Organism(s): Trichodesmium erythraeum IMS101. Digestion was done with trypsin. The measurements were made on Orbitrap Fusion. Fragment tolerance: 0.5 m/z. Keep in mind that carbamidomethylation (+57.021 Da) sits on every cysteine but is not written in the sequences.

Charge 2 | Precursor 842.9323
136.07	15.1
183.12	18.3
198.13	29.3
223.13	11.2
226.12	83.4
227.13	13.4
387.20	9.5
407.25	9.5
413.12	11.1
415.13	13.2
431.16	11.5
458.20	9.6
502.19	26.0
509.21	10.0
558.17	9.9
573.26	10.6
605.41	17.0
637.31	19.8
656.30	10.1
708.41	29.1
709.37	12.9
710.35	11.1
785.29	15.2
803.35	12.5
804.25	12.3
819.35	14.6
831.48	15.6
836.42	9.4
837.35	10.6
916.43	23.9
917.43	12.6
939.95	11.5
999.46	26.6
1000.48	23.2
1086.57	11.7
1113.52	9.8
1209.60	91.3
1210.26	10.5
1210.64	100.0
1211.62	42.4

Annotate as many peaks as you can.
  407.25 y3 +LFK
  637.31 y5 +TE
  708.41 y6 +A
  836.42 y7 +Q
  999.46 y8 +Y
  1209.60 y10 +PL
  605.41 y10^2
  573.26 b5
  819.35 y7-NH3
  458.20 b4-H2O
  831.48 b7-H2O
  223.13 a2
  709.37 y6+i

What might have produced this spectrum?
YSPQPLYQATELFK
Assignment confidence: almost certain, 99%
Next best: none

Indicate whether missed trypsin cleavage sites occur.
It has none.

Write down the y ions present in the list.
y3, y5, y6, y7, y8 and y10.

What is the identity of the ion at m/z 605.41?
What appears at m/z 605.41 is y10^2, namely the last 10 residues (PLYQATELFK), charge 2+.

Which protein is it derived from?
DUF1838 domain-containing protein (Tery_1992, Q113T1), residues 146 to 159.